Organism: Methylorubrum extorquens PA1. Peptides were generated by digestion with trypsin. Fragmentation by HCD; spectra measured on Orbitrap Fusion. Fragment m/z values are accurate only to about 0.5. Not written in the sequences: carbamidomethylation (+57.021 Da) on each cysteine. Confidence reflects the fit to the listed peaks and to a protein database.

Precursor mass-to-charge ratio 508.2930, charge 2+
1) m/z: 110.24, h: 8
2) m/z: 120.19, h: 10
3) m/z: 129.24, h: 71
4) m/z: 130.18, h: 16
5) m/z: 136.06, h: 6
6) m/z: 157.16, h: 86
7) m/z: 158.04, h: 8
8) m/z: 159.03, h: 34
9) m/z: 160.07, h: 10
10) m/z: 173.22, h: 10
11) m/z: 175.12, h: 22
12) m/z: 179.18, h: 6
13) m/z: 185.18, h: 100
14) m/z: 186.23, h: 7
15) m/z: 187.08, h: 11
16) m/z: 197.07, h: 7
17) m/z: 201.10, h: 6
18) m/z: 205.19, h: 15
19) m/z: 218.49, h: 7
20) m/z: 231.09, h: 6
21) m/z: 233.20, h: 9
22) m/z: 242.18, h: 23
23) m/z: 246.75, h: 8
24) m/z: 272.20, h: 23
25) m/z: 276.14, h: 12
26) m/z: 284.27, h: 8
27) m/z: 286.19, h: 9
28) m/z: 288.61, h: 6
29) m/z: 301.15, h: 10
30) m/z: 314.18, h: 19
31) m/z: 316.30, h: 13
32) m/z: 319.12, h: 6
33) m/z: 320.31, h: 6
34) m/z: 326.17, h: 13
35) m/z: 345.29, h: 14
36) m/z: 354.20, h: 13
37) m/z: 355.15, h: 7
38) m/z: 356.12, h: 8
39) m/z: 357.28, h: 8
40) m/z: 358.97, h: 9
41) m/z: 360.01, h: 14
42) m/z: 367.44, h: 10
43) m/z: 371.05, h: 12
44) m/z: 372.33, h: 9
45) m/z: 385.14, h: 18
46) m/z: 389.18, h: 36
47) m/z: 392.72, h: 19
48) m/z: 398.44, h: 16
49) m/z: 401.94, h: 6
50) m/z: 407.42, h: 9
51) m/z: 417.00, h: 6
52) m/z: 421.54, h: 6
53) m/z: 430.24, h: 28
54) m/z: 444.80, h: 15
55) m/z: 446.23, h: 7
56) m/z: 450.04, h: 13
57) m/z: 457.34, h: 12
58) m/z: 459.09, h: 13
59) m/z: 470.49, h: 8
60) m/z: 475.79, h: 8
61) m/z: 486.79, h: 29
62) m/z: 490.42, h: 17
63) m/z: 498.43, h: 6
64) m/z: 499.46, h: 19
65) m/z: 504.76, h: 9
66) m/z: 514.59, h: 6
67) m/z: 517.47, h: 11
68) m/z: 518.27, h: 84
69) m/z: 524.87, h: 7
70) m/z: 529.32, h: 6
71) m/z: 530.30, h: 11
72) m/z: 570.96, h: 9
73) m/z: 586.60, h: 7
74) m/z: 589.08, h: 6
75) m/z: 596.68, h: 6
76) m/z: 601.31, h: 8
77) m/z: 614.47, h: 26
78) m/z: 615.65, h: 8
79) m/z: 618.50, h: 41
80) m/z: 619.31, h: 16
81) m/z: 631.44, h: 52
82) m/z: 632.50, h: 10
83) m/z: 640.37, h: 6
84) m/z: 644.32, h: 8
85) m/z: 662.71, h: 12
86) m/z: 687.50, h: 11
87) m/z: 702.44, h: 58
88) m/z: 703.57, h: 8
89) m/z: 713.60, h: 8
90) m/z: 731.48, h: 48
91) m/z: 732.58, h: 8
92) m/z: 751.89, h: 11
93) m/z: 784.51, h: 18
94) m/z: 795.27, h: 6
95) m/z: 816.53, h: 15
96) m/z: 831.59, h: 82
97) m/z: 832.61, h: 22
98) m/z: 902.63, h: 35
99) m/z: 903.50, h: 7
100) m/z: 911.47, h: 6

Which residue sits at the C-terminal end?
R (arginine).

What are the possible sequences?
LAEAIELTR, firm

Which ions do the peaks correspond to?
b2 = 185.18, a2 = 157.16, y4 = 518.27, y7 = 831.59, y6 = 702.44, y5 = 631.44, y3 = 389.18, y8 = 902.63, y1 = 175.12, y7 13C = 832.61, b3 = 314.18, prec-18^2 = 499.46, b4 = 385.14, y5^2 = 316.30, y2 = 276.14, y5 13C = 632.50, a3 = 286.19, y6 13C = 703.57, y8 13C = 903.50, b5 = 498.43

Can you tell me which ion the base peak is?
The identity of the m/z 185.18 peak is b2: the first 2 residues (LA), charge 1+.

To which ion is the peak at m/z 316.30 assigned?
Peak at m/z 316.30, assigned y5^2: the last 5 residues (IELTR), charge 2+.